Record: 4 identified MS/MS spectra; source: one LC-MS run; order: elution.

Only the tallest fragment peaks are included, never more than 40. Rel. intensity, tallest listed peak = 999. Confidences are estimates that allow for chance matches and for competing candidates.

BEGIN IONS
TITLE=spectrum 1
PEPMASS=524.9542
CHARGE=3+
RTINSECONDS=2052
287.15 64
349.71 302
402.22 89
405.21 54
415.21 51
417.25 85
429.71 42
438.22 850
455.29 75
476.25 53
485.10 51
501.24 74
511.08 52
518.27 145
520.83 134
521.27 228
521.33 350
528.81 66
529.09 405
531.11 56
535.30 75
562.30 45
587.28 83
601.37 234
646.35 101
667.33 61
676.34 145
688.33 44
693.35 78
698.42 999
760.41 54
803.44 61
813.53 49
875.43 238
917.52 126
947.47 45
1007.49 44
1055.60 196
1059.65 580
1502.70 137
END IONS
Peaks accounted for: 698.42 [y6], 438.22 [b8++], 349.71 [y6++], 875.43 [b8], 601.37 [y5], 518.27 [b4], 417.25 [y3], 501.24 [b4-NH3], 287.15 [b2-NH3], 760.41 [b7], 429.71 [b8-NH3++]
Possible peptides: {"FRVDKGGDPALIRE": 0.90}

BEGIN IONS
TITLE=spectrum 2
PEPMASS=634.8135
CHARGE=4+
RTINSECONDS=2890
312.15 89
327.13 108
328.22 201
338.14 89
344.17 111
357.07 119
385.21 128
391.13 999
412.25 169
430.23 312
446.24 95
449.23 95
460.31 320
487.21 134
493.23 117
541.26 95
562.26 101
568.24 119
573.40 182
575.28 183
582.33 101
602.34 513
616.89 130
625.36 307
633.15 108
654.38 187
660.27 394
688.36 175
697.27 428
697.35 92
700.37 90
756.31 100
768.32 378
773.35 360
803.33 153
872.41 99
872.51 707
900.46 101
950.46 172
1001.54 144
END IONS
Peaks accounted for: 697.27 [y5], 660.27 [b5], 768.32 [y6], 773.35 [b6], 487.21 [int. DKNE], 568.24 [y4], 756.31 [b6-NH3], 872.41 [b7]
Possible peptides: {"[+42.0106]-MDKNELVQKAKLAEQAERYDD": 0.90}

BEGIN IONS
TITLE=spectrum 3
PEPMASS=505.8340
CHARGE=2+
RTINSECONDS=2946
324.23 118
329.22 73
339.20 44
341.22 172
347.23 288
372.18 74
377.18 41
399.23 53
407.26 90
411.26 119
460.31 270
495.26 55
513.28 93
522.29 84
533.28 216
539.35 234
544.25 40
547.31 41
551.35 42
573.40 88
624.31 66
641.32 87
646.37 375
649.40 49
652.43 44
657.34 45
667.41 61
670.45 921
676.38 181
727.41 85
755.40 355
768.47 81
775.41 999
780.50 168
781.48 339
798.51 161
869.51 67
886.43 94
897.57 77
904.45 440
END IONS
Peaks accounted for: 670.45 [y6], 781.48 [y7-NH3], 347.23 [y3], 460.31 [y4], 539.35 [int. PIISK], 341.22 [b3], 780.50 [y7-H2O], 798.51 [y7], 411.26 [int. PIIS], 324.23 [int. PII], 573.40 [y5], 897.57 [y8], 329.22 [y3-H2O], 339.20 [int. QPI], 551.35 [b5]
Possible peptides: {"IVQPIISKL": 0.99}

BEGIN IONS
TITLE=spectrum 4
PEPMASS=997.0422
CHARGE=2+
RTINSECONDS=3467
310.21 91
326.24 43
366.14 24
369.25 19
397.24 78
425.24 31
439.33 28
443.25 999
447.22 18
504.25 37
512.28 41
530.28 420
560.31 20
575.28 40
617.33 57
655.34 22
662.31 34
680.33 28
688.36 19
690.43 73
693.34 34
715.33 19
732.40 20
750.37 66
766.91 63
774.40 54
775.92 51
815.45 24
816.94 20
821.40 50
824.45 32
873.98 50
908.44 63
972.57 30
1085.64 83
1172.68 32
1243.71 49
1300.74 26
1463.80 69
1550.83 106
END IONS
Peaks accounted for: 443.25 [y4], 530.28 [y5], 1550.83 [b15], 310.21 [int. PVI], 1085.64 [b10], 397.24 [int. SPVI], 690.43 [b6], 1463.80 [b14], 750.37 [y7], 766.91 [b15-H2O++], 908.44 [y9], 775.92 [b15++], 873.98 [b17++], 821.40 [y8], 1243.71 [b12], 326.24 [b3], 512.28 [y5-H2O], 693.34 [y6], 824.45 [b16++], 1172.68 [b11], 425.24 [y4-H2O], 972.57 [b9], 439.33 [b4], 1300.74 [b13], 815.45 [b16-H2O++], 732.40 [b14++], 447.22 [int. YSPV]
Possible peptides: {"VIILNHPGQISAGYSPVID": 0.99}

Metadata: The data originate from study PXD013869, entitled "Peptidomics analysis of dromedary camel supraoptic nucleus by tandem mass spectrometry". The biological material was derived from Camelus dromedarius. Seasonal peptidomics of the dromedary camel supraoptic nucleus, part of a study linking hypothalamo-neurohypophyseal system adaptation to summer dehydration. Tissue extracts from summer (n=3) and winter (n=4) animals were pooled by season, fractionated by HPLC, and peptide-containing fractions were characterized by LC-MS/MS for qualitative comparison. Sample conditions: run type: fraction series; material: supraoptic nucleus; setting: winter; extract: aqueous 2,5-dihydroxybenzoic acid extract, C18 HPLC fraction. A protease was not used on the sample before the peptides were measured. Measured on impact HD.